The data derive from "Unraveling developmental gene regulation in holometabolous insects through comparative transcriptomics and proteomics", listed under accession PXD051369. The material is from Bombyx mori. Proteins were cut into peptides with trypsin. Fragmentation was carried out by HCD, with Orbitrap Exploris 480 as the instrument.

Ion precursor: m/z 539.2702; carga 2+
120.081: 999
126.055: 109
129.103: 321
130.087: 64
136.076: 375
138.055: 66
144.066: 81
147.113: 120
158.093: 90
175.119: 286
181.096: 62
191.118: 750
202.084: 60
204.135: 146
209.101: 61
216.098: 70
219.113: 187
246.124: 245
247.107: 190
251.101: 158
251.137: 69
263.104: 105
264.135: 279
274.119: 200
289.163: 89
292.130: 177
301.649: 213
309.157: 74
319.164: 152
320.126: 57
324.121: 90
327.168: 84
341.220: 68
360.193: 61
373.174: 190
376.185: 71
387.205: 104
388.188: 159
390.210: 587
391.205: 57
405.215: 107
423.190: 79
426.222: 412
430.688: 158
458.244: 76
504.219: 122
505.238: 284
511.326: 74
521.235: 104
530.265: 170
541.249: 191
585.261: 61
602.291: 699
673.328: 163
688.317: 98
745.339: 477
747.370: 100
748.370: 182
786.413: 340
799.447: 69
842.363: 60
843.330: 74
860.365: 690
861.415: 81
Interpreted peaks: 136.076 Imm-Y; 158.093 y1-NH3; 175.119 y1; 216.098 internal AGS; 264.135 a2; 274.119 b2-H2O; 292.130 b2; 301.649 y6^2; 387.205 b3-H2O; 388.188 b3-NH3; 390.210 y4; 405.215 b3; 458.244 b4-H2O; 505.238 y5; 530.265 prec-H2O^2; 585.261 y6-NH3; 602.291 y6; 673.328 y7; 786.413 y8
Potential peptides:
1. QYLAPN[Deamidated]AGSR [99%]
Share of listed intensity explained: 36%
Protein: Putative cuticle protein (BmorCPR15, C0H6K6)
Species: Bombyx mori
Observed mass: 1076.526 Da